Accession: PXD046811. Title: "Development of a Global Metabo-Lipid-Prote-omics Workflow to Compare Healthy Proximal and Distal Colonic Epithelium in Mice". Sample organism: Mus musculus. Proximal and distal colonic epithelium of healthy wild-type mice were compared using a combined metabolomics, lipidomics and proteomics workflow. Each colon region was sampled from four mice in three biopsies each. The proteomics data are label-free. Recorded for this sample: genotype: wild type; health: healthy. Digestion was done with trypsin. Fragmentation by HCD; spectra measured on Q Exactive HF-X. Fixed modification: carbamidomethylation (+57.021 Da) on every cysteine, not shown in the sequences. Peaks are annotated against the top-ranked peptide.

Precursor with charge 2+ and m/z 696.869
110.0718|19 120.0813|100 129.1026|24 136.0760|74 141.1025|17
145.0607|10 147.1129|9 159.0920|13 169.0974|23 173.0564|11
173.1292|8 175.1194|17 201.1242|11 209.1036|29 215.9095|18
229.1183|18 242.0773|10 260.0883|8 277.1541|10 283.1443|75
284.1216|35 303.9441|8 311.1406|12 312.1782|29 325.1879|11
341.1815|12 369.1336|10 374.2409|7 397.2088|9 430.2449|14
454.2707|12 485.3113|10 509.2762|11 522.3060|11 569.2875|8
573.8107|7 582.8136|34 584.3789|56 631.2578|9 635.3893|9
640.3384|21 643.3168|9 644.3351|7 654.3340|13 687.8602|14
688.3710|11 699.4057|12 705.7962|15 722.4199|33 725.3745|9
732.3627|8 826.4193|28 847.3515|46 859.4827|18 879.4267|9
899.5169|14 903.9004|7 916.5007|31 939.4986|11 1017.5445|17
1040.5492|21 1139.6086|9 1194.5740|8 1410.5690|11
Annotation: 175.12 (y1 +R); 522.31 (y4 +ALY); 635.39 (y5 +L); 722.42 (y6 +S); 859.48 (y7 +H); 430.24 (y7++); 916.50 (y8 +G); 1017.54 (y9 +T); 509.28 (y9++); 582.81 (y10++ +F); 229.12 (b2 +ID); 573.81 (y10-H2O++); 201.12 (a2); 687.86 (precursor-H2O++); 110.07 (immonium H); 120.08 (immonium F); 136.08 (immonium Y)
Leading candidate: IDFTGHSLALYR
Probability: 99%
Modified residues: none; Calculated mass: 1391.7197 Da; Share of listed intensity explained: 37%; Backbone bonds with an ion: 8 of 11; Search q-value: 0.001; Neutral mass: 1391.723 Da